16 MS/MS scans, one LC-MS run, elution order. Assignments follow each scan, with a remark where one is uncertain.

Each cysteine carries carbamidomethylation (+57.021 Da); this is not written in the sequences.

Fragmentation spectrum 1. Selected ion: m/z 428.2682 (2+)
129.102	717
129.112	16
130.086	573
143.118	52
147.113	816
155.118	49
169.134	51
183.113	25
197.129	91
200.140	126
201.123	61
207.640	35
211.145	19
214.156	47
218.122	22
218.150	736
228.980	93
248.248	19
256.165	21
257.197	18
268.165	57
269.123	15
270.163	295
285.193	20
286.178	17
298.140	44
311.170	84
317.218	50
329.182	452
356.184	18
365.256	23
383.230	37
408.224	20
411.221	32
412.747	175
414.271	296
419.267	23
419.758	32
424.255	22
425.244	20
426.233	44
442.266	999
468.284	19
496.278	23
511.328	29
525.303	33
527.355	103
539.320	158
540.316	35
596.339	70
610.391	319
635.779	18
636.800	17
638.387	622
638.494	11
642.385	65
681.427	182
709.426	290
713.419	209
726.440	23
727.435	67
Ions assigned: {"147.113": "y_1", "218.150": "y_2", "317.218": "y_3", "414.271": "y_4", "207.640": "y_4^2", "527.355": "y_5", "642.385": "y_6", "713.419": "y_7", "214.156": "b_2", "329.182": "b_3", "442.266": "b_4", "539.320": "b_5", "270.163": "b_5^2", "638.387": "b_6", "709.426": "b_7", "129.102": "y_1-H2O", "130.086": "y_1-NH3", "200.140": "y_2-H2O", "201.123": "y_2-NH3", "197.129": "b_2-NH3", "311.170": "b_3-H2O", "424.255": "b_4-H2O", "425.244": "b_4-NH3", "511.328": "a_5", "610.391": "a_6", "681.427": "a_7", "419.267": "precursor-H2O^2", "419.758": "precursor-NH3^2", "211.145": "IP internal", "268.165": "PVA internal"}
Proposed sequence: K(+14.02)ADIPVAK (prob. 0.90)

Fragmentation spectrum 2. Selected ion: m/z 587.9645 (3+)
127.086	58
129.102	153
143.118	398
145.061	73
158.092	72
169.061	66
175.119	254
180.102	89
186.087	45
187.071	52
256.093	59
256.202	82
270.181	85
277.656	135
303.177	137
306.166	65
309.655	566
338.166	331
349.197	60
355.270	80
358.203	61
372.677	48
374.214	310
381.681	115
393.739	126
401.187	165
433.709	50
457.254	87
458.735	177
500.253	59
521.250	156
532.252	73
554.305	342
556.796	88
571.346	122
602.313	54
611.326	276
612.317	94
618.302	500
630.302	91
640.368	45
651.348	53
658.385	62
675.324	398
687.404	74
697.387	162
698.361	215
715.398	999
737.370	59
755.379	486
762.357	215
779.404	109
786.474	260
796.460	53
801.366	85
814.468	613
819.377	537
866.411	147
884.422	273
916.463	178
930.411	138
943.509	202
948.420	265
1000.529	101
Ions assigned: {"175.119": "y_1", "303.177": "y_2", "374.214": "y_3", "521.250": "y_4", "618.302": "y_5", "309.655": "y_5^2", "675.324": "y_6", "338.166": "y_6^2", "762.357": "y_7", "381.681": "y_7^2", "819.377": "y_8", "948.420": "y_9", "256.202": "b_2", "355.270": "b_3", "571.346": "b_5", "715.398": "b_7", "358.203": "b_7^2", "814.468": "b_8", "943.509": "b_9", "1000.529": "b_10", "158.092": "y_1-NH3", "457.254": "y_4-CH4SO", "554.305": "y_5-CH4SO", "277.656": "y_5-CH4SO^2", "611.326": "y_6-CH4SO", "306.166": "y_6-CH4SO^2", "698.361": "y_7-CH4SO", "372.677": "y_7-H2O^2", "755.379": "y_8-CH4SO", "801.366": "y_8-H2O", "401.187": "y_8-H2O^2", "884.422": "y_9-CH4SO", "930.411": "y_9-H2O", "640.368": "b_6-H2O", "697.387": "b_7-H2O", "349.197": "b_7-H2O^2", "796.460": "b_8-H2O", "612.317": "b_13-H2O^2", "687.404": "a_7", "786.474": "a_8", "145.061": "SG internal", "169.061": "EG-H2O internal", "187.071": "EG internal"}
Proposed sequence: IK(+14.02)VSESGVEGSGPM(+15.99)AQR (prob. 0.85)

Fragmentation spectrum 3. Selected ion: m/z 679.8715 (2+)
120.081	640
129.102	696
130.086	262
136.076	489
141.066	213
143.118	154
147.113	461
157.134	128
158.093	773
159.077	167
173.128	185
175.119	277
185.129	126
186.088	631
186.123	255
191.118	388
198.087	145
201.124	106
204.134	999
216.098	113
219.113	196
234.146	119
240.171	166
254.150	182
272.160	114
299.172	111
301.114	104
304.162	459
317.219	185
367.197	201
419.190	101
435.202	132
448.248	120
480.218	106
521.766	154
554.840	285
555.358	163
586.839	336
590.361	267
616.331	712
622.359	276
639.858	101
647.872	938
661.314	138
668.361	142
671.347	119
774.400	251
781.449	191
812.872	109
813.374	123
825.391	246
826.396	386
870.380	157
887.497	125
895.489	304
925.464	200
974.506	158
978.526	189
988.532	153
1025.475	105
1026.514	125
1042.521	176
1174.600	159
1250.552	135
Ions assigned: {"147.113": "y_1", "204.134": "y_2", "317.219": "y_3", "586.839": "y_10^2", "622.359": "y_11^2", "668.361": "b_6", "781.449": "b_7", "895.489": "b_8", "448.248": "b_8^2", "1042.521": "b_9", "521.766": "b_9^2", "129.102": "y_1-H2O", "130.086": "y_1-NH3", "186.123": "y_2-H2O", "554.840": "y_10-CH4SO^2", "590.361": "y_11-CH4SO^2", "978.526": "b_9-CH4SO", "159.077": "a_2", "647.872": "precursor-CH4SO^2"}
Proposed sequence: DAPK(+14.02)ELLNM(+15.99)IGK (prob. 0.65); or DAPKE(+14.02)LLNM(+15.99)IGK (prob. 0.20)

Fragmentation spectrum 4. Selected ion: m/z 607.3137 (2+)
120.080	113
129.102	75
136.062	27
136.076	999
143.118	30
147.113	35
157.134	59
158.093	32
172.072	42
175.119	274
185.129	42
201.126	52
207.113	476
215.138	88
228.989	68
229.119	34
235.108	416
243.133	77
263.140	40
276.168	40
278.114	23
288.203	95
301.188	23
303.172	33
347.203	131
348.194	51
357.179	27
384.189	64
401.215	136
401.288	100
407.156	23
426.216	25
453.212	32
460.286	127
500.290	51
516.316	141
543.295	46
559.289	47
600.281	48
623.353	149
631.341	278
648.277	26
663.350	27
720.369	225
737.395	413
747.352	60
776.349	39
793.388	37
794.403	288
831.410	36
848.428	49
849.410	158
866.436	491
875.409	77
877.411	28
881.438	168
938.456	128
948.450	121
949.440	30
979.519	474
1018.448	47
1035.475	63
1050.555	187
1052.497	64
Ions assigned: none
Proposed sequence: unassigned

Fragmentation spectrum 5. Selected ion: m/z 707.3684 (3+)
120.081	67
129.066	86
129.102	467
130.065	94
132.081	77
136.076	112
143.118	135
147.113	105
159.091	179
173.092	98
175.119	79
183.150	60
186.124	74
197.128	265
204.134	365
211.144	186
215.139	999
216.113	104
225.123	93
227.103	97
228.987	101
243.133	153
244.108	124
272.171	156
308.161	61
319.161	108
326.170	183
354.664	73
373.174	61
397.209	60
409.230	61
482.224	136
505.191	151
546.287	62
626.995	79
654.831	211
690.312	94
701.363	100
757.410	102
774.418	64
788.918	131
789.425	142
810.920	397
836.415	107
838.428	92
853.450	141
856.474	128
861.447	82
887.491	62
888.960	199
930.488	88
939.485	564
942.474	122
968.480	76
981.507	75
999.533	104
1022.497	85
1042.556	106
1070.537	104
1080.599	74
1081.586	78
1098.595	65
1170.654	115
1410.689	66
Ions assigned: {"147.113": "y_1", "204.134": "y_2", "319.161": "y_3", "482.224": "y_4", "354.664": "y_6^2", "836.415": "y_7", "1022.497": "y_8", "788.918": "y_13^2", "853.450": "y_14^2", "888.960": "y_15^2", "939.485": "y_16^2", "243.133": "b_2", "999.533": "b_9", "1098.595": "b_10", "129.102": "y_1-H2O", "186.124": "y_2-H2O", "690.312": "y_6-H2O", "930.488": "y_16-H2O^2", "225.123": "b_2-H2O", "326.170": "b_3-H2O", "397.209": "b_4-H2O", "1080.599": "b_10-H2O", "1081.586": "b_10-NH3", "215.139": "a_2", "701.363": "precursor-H2O^3", "173.092": "TA internal", "227.103": "PE internal", "373.174": "TAEA internal", "505.191": "PEYD internal", "136.076": "imm Y", "159.091": "imm W", "789.425": "y_13^2 isotope"}
Proposed sequence: EITAEALK(+14.02)EVWKPEYDGK (prob. 0.55); or EITAEALKE(+14.02)VWKPEYDGK (prob. 0.30)

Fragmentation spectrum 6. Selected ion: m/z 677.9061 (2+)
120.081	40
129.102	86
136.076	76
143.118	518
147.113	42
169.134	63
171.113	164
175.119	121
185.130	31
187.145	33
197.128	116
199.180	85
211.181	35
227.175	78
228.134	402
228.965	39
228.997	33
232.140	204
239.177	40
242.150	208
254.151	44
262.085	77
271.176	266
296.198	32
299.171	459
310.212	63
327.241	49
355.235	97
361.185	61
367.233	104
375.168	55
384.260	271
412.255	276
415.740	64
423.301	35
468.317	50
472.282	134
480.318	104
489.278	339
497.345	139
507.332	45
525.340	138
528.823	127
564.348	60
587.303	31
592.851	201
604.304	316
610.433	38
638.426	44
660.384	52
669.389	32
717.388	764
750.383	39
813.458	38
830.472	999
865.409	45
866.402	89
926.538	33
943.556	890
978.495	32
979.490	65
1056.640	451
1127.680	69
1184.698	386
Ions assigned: none
Proposed sequence: no confident match

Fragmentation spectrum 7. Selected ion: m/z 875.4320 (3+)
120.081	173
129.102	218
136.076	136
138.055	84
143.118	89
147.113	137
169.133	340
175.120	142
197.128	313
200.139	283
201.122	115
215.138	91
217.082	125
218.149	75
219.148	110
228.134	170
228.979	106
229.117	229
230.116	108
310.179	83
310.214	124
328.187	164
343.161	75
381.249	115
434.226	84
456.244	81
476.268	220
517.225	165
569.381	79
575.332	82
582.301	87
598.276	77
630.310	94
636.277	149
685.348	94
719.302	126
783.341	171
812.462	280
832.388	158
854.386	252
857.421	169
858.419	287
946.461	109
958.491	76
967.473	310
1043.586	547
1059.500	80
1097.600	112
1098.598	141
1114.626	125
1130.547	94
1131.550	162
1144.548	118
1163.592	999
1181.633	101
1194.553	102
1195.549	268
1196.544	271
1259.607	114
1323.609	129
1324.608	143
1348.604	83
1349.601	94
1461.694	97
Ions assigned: none
Proposed sequence: no reliable match

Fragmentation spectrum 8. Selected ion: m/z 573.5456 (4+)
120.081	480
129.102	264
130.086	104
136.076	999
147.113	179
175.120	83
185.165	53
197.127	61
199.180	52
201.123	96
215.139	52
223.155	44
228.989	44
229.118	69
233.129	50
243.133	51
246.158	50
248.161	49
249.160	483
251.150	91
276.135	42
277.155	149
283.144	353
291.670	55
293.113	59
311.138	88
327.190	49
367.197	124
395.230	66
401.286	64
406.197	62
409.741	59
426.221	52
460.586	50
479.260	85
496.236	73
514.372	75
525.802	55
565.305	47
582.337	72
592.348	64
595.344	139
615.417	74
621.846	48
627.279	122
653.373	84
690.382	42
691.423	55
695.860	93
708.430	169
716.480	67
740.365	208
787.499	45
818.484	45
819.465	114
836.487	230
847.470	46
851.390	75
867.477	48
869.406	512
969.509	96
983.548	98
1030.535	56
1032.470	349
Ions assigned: none
Proposed sequence: unknown

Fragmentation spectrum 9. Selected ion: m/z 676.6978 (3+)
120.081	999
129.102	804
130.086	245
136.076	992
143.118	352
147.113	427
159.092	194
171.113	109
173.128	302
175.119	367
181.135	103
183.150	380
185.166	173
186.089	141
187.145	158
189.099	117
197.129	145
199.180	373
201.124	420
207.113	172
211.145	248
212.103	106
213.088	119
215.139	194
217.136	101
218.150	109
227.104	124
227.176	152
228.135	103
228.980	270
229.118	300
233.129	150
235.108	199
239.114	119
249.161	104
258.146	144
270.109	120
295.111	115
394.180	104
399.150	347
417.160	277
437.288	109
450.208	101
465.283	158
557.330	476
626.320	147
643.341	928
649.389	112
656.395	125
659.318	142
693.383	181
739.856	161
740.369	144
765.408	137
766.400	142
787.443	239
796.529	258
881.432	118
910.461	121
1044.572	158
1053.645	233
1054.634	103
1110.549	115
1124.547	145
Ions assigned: none
Proposed sequence: no confident match

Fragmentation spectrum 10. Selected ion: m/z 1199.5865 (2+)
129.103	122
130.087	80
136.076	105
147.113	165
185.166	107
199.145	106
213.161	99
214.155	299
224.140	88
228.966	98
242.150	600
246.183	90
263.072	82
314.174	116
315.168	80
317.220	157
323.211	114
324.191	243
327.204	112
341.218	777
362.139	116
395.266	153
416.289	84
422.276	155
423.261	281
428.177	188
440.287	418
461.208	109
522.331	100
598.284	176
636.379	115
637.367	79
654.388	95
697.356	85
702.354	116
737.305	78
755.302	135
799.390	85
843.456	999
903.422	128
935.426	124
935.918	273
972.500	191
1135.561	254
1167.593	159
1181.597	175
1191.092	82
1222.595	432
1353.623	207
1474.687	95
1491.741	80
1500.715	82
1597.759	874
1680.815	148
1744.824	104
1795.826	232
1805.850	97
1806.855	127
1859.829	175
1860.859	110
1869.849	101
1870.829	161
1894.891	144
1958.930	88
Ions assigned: {"147.113": "y_1", "246.183": "y_2", "317.220": "y_3", "416.289": "y_4", "843.456": "y_8", "972.500": "y_9", "1135.561": "y_10", "1222.595": "y_11", "1353.623": "y_12", "1500.715": "y_13", "1597.759": "y_14", "799.390": "y_14^2", "242.150": "b_2", "341.218": "b_3", "129.103": "y_1-H2O", "130.087": "y_1-NH3", "224.140": "b_2-H2O", "323.211": "b_3-H2O", "324.191": "b_3-NH3", "214.155": "a_2", "185.166": "LV-CO internal", "213.161": "LV internal", "428.177": "EPSN internal", "598.284": "PSNEVA internal", "136.076": "imm Y"}
Proposed sequence: QLVIVDMPFMSYEPSNEVAVK selected as M+2 (prob. 0.55); or QLIVVDMPFMSYEPSNEVAVK selected as M+2 (prob. 0.15)

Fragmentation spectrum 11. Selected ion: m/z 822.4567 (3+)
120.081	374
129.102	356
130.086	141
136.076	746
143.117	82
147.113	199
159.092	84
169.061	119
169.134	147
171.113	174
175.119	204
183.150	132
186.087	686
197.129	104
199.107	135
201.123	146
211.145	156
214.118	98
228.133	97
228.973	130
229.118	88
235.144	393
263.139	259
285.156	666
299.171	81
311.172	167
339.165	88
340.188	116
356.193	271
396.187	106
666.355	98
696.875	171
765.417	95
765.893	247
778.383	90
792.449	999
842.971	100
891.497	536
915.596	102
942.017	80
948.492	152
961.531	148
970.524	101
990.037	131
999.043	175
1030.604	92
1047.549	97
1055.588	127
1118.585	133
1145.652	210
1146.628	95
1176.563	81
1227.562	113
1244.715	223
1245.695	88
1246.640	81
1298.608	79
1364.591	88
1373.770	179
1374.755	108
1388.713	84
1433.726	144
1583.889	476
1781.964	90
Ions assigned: {"147.113": "y_1", "915.596": "y_8", "1030.604": "y_9", "1145.652": "y_10", "1244.715": "y_11", "1373.770": "y_12", "1583.889": "y_14", "792.449": "y_14^2", "842.971": "y_15^2", "891.497": "y_16^2", "942.017": "y_17^2", "970.524": "y_18^2", "999.043": "y_19^2", "1055.588": "y_20^2", "186.087": "b_2", "285.156": "b_3", "356.193": "b_4", "129.102": "y_1-H2O", "130.086": "y_1-NH3", "961.531": "y_18-H2O^2", "990.037": "y_19-H2O^2", "169.061": "b_2-NH3", "339.165": "b_4-NH3", "666.355": "b_8-H2O", "143.117": "VA-CO internal", "171.113": "VA internal", "183.150": "PL-CO internal", "199.107": "TP internal", "201.123": "TV internal", "211.145": "PL internal", "214.118": "NV internal", "228.133": "LGG internal", "229.118": "EV internal", "299.171": "ALGG internal", "340.188": "PLE internal"}
Proposed sequence: ANVALGGTPTPLEVDDALK(+14.02)ETVLK (prob. 0.60); or ANVALGGTPTPLEVDDALKE(+14.02)TVLK (prob. 0.20)

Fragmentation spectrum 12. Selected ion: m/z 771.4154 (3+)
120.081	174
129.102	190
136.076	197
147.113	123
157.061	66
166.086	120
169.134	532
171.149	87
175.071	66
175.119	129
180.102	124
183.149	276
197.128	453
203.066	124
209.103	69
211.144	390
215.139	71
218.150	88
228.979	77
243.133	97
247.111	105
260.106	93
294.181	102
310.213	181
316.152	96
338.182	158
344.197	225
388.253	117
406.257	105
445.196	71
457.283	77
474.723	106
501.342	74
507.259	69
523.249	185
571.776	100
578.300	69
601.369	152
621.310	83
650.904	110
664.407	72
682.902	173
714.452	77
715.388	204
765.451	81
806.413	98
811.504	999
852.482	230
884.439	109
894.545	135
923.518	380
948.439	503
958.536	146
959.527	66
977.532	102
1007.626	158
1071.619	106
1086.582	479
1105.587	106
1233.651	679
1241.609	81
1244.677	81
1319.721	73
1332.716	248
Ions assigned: none
Proposed sequence: unassigned

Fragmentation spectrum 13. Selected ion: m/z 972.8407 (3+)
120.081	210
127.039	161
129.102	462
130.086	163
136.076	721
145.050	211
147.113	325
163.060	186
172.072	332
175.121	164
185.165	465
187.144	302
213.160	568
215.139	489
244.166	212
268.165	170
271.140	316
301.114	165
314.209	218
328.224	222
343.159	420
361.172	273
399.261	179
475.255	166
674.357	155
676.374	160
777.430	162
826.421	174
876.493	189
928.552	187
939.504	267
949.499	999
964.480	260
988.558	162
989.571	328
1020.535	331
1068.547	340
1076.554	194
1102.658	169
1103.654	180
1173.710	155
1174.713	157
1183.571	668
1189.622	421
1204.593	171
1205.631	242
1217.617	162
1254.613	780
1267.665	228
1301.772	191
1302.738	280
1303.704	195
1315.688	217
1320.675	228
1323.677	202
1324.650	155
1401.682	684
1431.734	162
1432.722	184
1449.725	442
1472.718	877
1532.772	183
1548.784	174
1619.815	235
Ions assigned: {"147.113": "y_1", "949.499": "y_8", "475.255": "y_8^2", "1020.535": "y_9", "1323.677": "y_11", "964.480": "y_16^2", "213.160": "b_2", "314.209": "b_3", "777.430": "b_8", "876.493": "b_9", "989.571": "b_10", "1102.658": "b_11", "1173.710": "b_12", "1301.772": "b_13", "1076.554": "b_20^2", "129.102": "y_1-H2O", "130.086": "y_1-NH3", "1204.593": "y_10-H2O", "1205.631": "b_22-H2O^2", "185.165": "a_2", "343.159": "NVE internal", "674.357": "PSYLNV internal", "136.076": "imm Y", "1103.654": "b_11 isotope", "1174.713": "b_12 isotope"}
Proposed sequence: VLTPAASHVILAQYETW(+15.99)APSYLNVEK (prob. 0.75)

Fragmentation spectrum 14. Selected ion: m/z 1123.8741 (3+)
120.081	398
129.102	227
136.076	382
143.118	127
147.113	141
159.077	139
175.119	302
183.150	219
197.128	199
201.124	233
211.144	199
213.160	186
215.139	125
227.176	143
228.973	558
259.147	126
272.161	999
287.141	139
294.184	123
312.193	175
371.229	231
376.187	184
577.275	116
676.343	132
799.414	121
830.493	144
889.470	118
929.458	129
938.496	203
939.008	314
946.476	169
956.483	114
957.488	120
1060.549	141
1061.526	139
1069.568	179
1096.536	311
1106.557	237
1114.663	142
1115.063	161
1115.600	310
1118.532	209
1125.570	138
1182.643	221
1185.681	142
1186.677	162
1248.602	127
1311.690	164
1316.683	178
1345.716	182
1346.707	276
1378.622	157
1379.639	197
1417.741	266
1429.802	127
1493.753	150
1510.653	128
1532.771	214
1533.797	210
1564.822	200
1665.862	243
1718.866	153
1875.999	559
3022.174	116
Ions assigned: {"175.119": "y_1", "577.275": "y_4", "676.343": "y_5", "889.470": "y_7", "946.476": "y_8", "1118.532": "y_10", "1378.622": "y_12", "956.483": "b_9", "1069.568": "b_10", "1182.643": "b_11", "799.414": "b_15^2", "1061.526": "b_19^2", "929.458": "y_8-NH3", "136.076": "imm Y", "957.488": "b_9 isotope"}
Proposed sequence: RGLGNTVEELIQSAEYVMMEGN(+0.98)GNVVLCER selected as M+1 (prob. 0.90)

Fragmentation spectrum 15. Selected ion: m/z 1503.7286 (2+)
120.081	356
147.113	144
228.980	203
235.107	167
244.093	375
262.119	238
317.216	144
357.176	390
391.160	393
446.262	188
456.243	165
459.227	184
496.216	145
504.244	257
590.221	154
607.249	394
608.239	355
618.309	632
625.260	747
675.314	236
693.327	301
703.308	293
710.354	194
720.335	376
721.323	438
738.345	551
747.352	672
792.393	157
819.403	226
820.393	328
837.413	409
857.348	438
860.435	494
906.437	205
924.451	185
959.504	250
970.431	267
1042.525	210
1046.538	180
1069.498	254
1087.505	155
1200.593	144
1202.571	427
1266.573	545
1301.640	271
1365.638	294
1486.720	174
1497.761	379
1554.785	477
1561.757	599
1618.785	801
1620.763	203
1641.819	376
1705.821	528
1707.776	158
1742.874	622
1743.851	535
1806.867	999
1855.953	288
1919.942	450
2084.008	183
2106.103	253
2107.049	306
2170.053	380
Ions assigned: {"235.107": "b_2", "496.216": "b_4", "625.260": "b_5", "738.345": "b_6", "837.413": "b_7", "924.451": "b_8", "1087.505": "b_9", "1200.593": "b_10", "1301.640": "b_11", "1641.819": "b_15", "607.249": "b_5-H2O", "608.239": "b_5-NH3", "720.335": "b_6-H2O", "721.323": "b_6-NH3", "819.403": "b_7-H2O", "820.393": "b_7-NH3", "906.437": "b_8-H2O", "1069.498": "b_9-H2O", "710.354": "a_6", "357.176": "NEL internal", "391.160": "FNE internal", "456.243": "NELV internal", "459.227": "MVVE internal", "504.244": "FNEL internal", "120.081": "imm F"}
Proposed sequence: SFFNELVSYITSGPVVCMVVEGDEAVR selected as M+2 (prob. 0.90)

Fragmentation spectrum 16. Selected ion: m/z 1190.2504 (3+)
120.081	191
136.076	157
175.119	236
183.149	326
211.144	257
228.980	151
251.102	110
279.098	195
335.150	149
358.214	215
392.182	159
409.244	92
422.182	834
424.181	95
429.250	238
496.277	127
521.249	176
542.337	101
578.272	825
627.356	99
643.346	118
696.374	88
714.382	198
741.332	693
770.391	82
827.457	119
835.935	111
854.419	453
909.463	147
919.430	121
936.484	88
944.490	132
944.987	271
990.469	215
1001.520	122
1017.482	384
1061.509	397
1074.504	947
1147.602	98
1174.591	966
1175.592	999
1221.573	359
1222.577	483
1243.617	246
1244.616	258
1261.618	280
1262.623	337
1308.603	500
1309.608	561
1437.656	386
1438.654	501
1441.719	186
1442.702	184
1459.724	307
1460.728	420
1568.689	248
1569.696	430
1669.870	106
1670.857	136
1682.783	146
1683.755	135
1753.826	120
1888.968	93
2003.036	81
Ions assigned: {"175.119": "y_1", "1437.656": "y_13", "1441.719": "y_27^2", "1459.724": "b_14", "1888.968": "b_19", "496.277": "b_5-H2O", "944.490": "b_9-H2O", "136.076": "imm Y", "1438.654": "y_13 isotope", "1460.728": "b_14 isotope"}
Proposed sequence: LGIETGDYIELTGPSGTALLQ(+0.98)AMPAYDISDGEIR selected as M+1 (prob. 0.50); or LGIETGDYIELTGPSGTALLQAMPAYDISDGEIR selected as M+2 (prob. 0.05)

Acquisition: Experimental condition: organism: Metallosphaera javensis and Candidatus Micrarchaeota ARM-1; material: whole cells; treatment: co-culture with symbiont ARM-1. Digestion enzyme: trypsin. Fragmentation by HCD; spectra measured on Orbitrap Exploris 480.